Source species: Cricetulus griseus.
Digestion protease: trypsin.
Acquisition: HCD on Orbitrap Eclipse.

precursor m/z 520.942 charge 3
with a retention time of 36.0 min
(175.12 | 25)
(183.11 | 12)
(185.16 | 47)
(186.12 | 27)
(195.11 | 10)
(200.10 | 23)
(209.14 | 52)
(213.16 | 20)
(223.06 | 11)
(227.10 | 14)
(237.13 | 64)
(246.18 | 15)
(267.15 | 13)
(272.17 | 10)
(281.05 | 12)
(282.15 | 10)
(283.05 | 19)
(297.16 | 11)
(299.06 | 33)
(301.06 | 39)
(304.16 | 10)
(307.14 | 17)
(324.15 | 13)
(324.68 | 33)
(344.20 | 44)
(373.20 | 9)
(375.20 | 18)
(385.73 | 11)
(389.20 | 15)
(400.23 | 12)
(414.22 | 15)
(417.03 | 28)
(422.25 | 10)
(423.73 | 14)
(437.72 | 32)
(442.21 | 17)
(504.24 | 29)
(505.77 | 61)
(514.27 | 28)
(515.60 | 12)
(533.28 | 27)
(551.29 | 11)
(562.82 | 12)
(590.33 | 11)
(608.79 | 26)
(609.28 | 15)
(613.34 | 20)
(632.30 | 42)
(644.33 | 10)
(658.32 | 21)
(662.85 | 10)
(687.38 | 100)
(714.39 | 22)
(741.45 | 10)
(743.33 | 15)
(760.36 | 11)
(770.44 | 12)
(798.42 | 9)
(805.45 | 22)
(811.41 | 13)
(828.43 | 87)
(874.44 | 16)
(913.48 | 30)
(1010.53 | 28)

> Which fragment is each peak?
y2+ +VK = 246.18; y6+ = 590.33; y7+ +P = 687.38; y7++ = 344.20; y9+ +PE = 913.48; y10+ +P = 1010.53; y10++ = 505.77; y13++ +GKE = 662.85; b2+ +HV = 237.13; b4+ +GK = 422.25; b5+ +E = 551.29; b6++ +P = 324.68; b7++ +P = 373.20; b8+ +E = 874.44; b8++ = 437.72; b12++ = 608.79; b13++ +V = 658.32; y8-H2O+ = 798.42; b5-H2O+ = 533.28; b5-H2O++ = 267.15; a2+ = 209.14; internal GK = 186.12; internal PP = 195.11; internal EP = 227.10; internal EPP = 324.15; internal PGMGV = 442.21

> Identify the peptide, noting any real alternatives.
- HVGKEPPEPGMGVVK | 99%

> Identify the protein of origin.
Phosphoribosylformylglycinamidine synthase (Pfas, A0A8C2QDY9), residues 437 to 451 (other genes whose proteins hold it: 1).

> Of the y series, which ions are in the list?
y2, y6, y7, y9, y10 and y13.

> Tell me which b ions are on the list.
b2, b4, b5, b6, b7, b8, b12 and b13.